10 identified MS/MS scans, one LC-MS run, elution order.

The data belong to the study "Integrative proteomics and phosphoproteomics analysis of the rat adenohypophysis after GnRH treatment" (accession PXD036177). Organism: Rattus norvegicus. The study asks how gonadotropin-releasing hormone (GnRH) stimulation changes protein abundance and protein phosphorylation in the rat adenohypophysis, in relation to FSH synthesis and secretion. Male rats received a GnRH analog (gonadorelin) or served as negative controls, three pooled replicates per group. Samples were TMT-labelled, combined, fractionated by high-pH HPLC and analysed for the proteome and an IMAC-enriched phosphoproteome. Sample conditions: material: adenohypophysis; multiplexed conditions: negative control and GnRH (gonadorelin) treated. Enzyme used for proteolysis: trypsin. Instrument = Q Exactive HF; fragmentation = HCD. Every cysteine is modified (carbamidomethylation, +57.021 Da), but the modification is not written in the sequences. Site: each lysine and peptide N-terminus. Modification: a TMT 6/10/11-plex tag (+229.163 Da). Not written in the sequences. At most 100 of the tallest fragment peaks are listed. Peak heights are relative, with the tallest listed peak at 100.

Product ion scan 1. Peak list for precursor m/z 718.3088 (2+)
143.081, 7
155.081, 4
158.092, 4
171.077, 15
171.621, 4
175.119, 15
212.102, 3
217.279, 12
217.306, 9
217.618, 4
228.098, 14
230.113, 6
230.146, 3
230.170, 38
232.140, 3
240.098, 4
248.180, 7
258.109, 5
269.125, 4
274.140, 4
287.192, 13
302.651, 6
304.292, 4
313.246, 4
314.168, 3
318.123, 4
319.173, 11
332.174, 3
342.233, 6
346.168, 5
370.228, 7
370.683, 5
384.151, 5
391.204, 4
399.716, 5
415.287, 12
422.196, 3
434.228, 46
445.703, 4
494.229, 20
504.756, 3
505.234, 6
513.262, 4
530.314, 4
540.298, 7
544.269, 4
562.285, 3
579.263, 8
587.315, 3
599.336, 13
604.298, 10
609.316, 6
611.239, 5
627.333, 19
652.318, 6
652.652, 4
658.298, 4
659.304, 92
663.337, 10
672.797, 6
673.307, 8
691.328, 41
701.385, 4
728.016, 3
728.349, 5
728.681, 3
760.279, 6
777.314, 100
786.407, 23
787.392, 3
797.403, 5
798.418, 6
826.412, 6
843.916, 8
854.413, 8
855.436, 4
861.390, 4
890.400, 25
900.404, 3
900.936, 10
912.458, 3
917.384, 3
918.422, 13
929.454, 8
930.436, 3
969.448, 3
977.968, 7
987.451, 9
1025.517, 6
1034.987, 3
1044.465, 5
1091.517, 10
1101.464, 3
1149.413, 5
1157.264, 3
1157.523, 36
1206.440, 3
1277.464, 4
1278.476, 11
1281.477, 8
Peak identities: 158.092 -> y1-NH3, 175.119 -> y1, 230.170 -> tag ion, 287.192 -> b1, 318.123 -> y2-NH3, 659.304 -> b4, 760.279 -> y6-NH3, 777.314 -> y6, 1101.464 -> b8
Likeliest peptide: GPCDPCGQCR
Estimated confidence: high, 98%
Formula: C52[13C]4H91N18[15N]O19S3; Calculated mass: 1434.6005 Da

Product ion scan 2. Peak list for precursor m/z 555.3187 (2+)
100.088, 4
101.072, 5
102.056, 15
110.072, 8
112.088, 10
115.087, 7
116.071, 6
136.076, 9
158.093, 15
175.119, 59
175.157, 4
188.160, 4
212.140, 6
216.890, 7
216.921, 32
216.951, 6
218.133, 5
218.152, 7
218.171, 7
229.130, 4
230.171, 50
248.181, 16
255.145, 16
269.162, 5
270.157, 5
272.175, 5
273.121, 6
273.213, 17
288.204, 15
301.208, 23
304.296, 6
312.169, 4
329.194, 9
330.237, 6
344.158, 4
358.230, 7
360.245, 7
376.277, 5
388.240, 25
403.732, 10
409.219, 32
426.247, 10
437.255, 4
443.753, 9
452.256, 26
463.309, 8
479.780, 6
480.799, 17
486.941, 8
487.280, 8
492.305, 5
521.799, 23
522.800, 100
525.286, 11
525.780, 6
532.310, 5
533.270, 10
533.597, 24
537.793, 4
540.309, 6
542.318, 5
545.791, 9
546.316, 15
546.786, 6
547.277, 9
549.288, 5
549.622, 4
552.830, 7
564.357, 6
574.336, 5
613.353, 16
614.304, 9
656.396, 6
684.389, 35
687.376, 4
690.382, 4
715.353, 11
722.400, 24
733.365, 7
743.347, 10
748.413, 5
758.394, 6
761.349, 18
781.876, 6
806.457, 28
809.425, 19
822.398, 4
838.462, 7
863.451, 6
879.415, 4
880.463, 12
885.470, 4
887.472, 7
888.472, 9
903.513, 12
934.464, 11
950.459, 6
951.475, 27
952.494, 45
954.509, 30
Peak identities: 112.088 -> imm(R-NH3), 158.093 -> y1-NH3, 175.119 -> y1, 230.171 -> tag ion, 255.145 -> y2-NH3, 272.175 -> y2, 273.213 -> a1, 301.208 -> b1, 312.169 -> y3-NH3, 329.194 -> y3, 360.245 -> a2, 388.240 -> b2, 409.219 -> y4-NH3, 426.247 -> y4, 542.318 -> b4, 546.316 -> precursor-H2O^2+, 613.353 -> b5, 656.396 -> a6, 684.389 -> b6, 722.400 -> y8, 809.425 -> y9, 838.462 -> b8
Likeliest peptide: ASPGAAPGPR
Estimated confidence: high, 99%
Formula: C45[13C]4H81N14[15N]O14; Calculated mass: 1108.6192 Da

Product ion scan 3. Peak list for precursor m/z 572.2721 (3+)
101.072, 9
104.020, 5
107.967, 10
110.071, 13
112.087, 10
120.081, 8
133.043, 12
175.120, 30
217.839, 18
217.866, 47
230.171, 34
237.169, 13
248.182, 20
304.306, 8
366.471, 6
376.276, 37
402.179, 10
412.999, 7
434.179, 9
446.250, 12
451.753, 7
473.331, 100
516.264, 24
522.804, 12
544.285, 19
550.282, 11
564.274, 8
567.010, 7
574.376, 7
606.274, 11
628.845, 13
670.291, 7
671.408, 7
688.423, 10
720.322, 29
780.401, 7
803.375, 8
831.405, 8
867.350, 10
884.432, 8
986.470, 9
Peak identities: 133.043 -> imm(C(cam)), 230.171 -> tag ion, 237.169 -> y2^2+, 376.276 -> y1, 446.250 -> b2, 473.331 -> y2, 574.376 -> y3, 606.274 -> b3, 688.423 -> y4, 720.322 -> b4, 867.350 -> b5
Likeliest peptide: SECNM[Oxidation]CNTPK
Estimated confidence: high, 99%
Formula: C62[13C]8H117N17[15N]2O24S3; Calculated mass: 1713.7890 Da

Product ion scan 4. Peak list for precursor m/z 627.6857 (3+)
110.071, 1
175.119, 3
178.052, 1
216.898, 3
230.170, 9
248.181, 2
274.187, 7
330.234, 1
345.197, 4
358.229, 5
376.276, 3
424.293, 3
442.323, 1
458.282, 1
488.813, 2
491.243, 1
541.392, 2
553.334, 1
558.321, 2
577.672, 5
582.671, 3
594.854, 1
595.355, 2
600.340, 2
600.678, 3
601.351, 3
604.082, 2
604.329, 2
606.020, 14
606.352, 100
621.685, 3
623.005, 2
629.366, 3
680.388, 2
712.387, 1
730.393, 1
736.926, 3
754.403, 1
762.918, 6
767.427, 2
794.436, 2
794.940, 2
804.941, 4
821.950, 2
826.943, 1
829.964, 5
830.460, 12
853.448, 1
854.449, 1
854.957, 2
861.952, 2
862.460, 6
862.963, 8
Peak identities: 230.170 -> tag ion, 345.197 -> b1, 376.276 -> y1, 424.293 -> y3^2+, 458.282 -> b2, 488.813 -> y4^2+, 553.334 -> y5^2+, 606.352 -> precursor-CH4SO^3+, 621.685 -> precursor-H2O^3+, 680.388 -> y8-CH4SO^2+, 712.387 -> y8^2+
Likeliest peptide: DLGNM[Oxidation]EENKK
Estimated confidence: fairly high, 90%
Formula: C71[13C]12H140N17[15N]3O26S; Calculated mass: 1880.0282 Da

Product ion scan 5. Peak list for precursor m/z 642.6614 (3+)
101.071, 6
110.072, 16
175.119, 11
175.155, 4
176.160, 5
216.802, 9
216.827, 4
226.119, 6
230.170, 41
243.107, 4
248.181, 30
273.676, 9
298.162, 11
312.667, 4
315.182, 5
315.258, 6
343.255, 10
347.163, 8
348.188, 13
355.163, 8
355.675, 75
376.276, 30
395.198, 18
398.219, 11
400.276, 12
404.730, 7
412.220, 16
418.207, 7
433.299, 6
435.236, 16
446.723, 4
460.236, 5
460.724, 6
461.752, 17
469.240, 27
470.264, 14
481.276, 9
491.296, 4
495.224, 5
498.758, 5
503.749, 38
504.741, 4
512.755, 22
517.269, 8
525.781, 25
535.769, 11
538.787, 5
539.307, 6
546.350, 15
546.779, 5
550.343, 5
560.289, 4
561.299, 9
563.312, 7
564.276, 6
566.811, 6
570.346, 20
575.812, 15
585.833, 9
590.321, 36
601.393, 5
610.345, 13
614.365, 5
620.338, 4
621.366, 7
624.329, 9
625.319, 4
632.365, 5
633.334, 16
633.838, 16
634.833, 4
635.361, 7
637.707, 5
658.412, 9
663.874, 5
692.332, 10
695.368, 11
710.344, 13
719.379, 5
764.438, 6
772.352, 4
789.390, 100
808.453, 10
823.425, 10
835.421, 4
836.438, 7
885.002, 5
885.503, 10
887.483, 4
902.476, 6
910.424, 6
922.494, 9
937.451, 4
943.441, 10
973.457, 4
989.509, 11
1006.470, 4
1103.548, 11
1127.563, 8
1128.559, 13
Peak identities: 101.071 -> imm(Q), 110.072 -> imm(H), 175.119 -> y1, 230.170 -> tag ion, 298.162 -> b3^2+, 347.163 -> b4-NH3^2+, 355.163 -> internal PQE, 355.675 -> b4^2+, 395.198 -> y6^2+, 412.220 -> b5^2+, 418.207 -> y3-NH3, 435.236 -> y3, 460.236 -> b6-H2O^2+, 460.724 -> b6-NH3^2+, 469.240 -> b6^2+, 481.276 -> b2, 503.749 -> b7-H2O^2+, 512.755 -> b7^2+, 560.289 -> b8-H2O^2+, 564.276 -> y4, 692.332 -> y5, 710.344 -> b4, 789.390 -> y6, 823.425 -> b5, 902.476 -> y7, 989.509 -> y8, 1103.548 -> y9
Likeliest peptide: NHNDLNSLPQEPYR
Estimated confidence: high, 99%
Formula: C80[13C]4H129N24[15N]O27; Calculated mass: 1924.9594 Da

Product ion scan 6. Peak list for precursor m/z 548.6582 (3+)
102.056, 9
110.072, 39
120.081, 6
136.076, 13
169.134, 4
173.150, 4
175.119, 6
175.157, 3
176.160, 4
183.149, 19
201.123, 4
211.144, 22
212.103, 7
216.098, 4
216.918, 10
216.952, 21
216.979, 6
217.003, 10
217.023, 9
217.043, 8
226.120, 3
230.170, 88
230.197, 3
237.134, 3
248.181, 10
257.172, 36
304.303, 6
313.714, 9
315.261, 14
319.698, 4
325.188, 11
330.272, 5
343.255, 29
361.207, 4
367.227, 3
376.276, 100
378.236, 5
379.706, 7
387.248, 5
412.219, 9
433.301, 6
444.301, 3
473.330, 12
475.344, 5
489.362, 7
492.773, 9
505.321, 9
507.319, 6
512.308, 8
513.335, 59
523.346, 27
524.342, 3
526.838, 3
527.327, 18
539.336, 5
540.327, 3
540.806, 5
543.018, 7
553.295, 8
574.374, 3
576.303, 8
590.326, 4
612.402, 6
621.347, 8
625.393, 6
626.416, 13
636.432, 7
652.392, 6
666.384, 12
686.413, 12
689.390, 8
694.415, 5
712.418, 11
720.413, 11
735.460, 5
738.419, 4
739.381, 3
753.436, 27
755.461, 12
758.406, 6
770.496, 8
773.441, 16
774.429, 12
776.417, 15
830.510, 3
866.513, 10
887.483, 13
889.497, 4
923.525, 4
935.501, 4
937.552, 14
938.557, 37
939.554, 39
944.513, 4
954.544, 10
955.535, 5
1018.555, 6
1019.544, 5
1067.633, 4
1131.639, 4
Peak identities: 102.056 -> imm(E), 110.072 -> imm(H), 230.170 -> tag ion, 257.172 -> y2^2+, 313.714 -> y3^2+, 376.276 -> y1, 378.236 -> y4^2+, 512.308 -> b4-CH4SO, 513.335 -> y2, 527.327 -> precursor-CH4SO^3+, 576.303 -> b4, 625.393 -> b5-CH4SO, 626.416 -> y3, 689.390 -> b5, 712.418 -> b6-CH4SO, 755.461 -> y4, 758.406 -> b6-H2O, 776.417 -> b6, 889.497 -> b7, 938.557 -> y6-NH3, 939.554 -> y6-NH3 M+1, 954.544 -> b8-CH4SO, 1018.555 -> b8, 1067.633 -> b9-CH4SO, 1131.639 -> b9
Likeliest peptide: M[Oxidation]AAGISLELHK
Estimated confidence: high, 99%
Formula: C67[13C]8H128N16[15N]2O20S; Calculated mass: 1642.9482 Da
Likely co-fragmented peptide: DLYVSQVVHK [z=3] - 612.402 -> y3, 621.347 -> b3, 720.413 -> b4, 935.501 -> b6

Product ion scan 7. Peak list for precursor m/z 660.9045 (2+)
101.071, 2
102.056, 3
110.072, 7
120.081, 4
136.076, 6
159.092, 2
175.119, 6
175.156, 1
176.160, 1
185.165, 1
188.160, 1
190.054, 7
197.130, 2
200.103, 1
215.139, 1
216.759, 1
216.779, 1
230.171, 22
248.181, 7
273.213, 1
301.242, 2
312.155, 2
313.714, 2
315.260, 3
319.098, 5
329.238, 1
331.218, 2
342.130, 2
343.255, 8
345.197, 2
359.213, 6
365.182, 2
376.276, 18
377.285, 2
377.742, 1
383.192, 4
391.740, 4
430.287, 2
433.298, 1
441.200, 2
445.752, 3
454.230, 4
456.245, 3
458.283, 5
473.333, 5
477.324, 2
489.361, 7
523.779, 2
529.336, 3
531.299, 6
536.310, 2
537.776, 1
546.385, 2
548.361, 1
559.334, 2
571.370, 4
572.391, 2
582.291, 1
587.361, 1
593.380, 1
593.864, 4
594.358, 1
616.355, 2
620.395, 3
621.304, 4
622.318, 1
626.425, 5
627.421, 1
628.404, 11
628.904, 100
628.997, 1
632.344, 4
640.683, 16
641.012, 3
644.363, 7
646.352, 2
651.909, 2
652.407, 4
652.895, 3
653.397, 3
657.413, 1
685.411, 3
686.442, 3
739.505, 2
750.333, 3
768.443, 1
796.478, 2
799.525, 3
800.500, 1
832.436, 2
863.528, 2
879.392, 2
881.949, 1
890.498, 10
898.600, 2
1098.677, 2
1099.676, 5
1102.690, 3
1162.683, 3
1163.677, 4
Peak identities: 102.056 -> imm(E), 230.171 -> tag ion, 331.218 -> a1, 359.213 -> b1, 376.276 -> y1, 430.287 -> a2, 458.283 -> b2, 489.361 -> y2, 571.370 -> b3, 628.904 -> precursor-CH4SO^2+, 651.909 -> precursor-H2O^2+, 657.413 -> a4, 685.411 -> b4, 686.442 -> y4-CH4SO, 768.443 -> b5-CH4SO, 799.525 -> y5-CH4SO, 832.436 -> b5, 863.528 -> y5, 898.600 -> y6-CH4SO
Likeliest peptide: EVLNM[Oxidation]LK
Estimated confidence: fairly high, 90%
Formula: C53[13C]8H107N11[15N]2O16S; Calculated mass: 1319.7889 Da

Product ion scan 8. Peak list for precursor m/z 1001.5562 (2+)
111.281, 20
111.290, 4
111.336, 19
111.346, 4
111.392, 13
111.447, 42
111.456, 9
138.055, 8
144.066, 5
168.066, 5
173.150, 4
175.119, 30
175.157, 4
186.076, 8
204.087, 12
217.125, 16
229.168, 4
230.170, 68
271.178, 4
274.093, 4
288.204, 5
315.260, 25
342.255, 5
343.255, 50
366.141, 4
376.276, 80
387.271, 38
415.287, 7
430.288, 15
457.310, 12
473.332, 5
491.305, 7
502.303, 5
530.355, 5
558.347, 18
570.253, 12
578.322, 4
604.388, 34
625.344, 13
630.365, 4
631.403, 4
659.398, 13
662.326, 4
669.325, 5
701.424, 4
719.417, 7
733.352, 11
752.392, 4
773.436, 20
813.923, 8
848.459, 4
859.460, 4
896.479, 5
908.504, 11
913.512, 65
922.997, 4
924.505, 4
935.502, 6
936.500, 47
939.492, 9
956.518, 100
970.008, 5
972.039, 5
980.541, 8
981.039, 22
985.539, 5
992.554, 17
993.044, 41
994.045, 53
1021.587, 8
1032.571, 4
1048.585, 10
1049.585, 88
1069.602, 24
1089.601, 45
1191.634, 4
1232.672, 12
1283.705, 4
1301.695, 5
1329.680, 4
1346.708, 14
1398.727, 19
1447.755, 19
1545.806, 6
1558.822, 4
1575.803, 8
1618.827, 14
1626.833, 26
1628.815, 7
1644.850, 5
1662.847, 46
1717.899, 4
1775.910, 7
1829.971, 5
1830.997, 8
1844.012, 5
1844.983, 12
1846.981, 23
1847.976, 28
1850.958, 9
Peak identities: 230.170 -> tag ion, 376.276 -> y1, 457.310 -> b2, 491.305 -> y2, 604.388 -> y3, 719.417 -> y4, 813.923 -> b13^2+, 848.459 -> y5, 896.479 -> b6-NH3, 913.512 -> b6, 992.554 -> precursor-H2O^2+, 993.044 -> precursor-NH3^2+, 1089.601 -> y8, 1283.705 -> b10, 1398.727 -> b11, 1545.806 -> y12, 1626.833 -> b13
Likeliest peptide: ARPFPDGLAEDIDK
Estimated confidence: high, 99%
Formula: C84[13C]8H146N20[15N]2O27; Calculated mass: 2001.0937 Da

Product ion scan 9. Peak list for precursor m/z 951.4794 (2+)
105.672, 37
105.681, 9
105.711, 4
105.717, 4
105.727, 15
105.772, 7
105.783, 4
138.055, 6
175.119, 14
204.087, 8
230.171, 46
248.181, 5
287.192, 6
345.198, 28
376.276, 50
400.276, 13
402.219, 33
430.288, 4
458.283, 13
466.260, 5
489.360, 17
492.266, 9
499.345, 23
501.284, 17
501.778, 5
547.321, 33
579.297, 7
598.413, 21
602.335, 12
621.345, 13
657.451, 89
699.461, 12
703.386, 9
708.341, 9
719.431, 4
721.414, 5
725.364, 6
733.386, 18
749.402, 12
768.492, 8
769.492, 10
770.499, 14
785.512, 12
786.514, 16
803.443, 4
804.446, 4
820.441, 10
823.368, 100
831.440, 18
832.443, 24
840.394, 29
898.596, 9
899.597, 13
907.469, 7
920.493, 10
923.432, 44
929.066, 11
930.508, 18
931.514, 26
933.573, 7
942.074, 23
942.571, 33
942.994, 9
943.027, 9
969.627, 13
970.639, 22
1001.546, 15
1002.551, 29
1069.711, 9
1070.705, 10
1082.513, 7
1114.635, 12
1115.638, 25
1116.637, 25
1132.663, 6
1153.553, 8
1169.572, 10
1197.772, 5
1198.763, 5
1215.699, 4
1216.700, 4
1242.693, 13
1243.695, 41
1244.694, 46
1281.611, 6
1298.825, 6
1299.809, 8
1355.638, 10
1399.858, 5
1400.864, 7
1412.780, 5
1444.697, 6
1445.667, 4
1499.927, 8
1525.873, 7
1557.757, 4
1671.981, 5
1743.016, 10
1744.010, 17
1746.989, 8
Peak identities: 175.119 -> y1, 230.171 -> tag ion, 345.198 -> b1, 430.288 -> a2, 458.283 -> b2, 547.321 -> y5, 621.345 -> b3, 721.414 -> a4, 733.386 -> y7, 749.402 -> b4, 820.441 -> b5, 907.469 -> b6, 1082.513 -> y10, 1153.553 -> y11, 1169.572 -> b8, 1281.611 -> y12, 1355.638 -> b10, 1557.757 -> y14
Likeliest peptide: DLYQASFDADSATLR
Estimated confidence: fairly high, 90%
Formula: C80[13C]4H129N20[15N]O29; Calculated mass: 1900.9370 Da
Likely co-fragmented peptide: GDVTTQVALQPALK [z=2] - 376.276 -> y1, 402.219 -> b2, 489.360 -> y2, 602.335 -> b4, 657.451 -> y4, 703.386 -> b5, 785.512 -> y5, 831.440 -> b6, 898.596 -> y6, 930.508 -> b7, 969.627 -> y7, 1001.546 -> b8, 1114.635 -> b9, 1242.693 -> b10

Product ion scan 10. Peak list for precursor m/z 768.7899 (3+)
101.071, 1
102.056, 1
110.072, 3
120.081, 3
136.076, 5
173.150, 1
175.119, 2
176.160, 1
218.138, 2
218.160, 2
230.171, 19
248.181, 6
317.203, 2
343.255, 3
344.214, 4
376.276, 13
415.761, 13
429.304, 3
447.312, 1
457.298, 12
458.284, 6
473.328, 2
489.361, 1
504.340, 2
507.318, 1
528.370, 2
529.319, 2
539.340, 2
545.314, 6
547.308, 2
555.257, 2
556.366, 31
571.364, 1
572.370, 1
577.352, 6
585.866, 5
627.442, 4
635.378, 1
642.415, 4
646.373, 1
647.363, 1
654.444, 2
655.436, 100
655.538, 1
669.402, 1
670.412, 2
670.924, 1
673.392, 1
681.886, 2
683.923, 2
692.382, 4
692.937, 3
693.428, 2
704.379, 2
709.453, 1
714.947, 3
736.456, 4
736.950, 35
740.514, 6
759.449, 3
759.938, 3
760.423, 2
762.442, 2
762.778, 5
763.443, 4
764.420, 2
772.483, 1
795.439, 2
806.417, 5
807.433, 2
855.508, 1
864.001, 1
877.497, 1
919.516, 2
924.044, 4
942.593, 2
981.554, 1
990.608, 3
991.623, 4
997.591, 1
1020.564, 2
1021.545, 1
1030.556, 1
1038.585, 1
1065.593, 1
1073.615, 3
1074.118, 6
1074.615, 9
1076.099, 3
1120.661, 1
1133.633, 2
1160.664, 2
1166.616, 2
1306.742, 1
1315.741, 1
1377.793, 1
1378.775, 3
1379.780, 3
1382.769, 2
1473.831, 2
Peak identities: 101.071 -> imm(Q), 102.056 -> imm(E), 110.072 -> imm(H), 230.171 -> tag ion, 343.255 -> b1, 376.276 -> y1, 458.284 -> b2, 670.412 -> y9^2+, 681.886 -> b9^2+, 762.778 -> precursor-H2O^3+, 855.508 -> y12^2+, 924.044 -> y13^2+, 942.593 -> y6, 981.554 -> y14^2+
Likeliest peptide: IDHLQEQLRPLEQVK
Estimated confidence: fairly high, 90%
Formula: C97[13C]8H176N26[15N]2O29; Calculated mass: 2303.3367 Da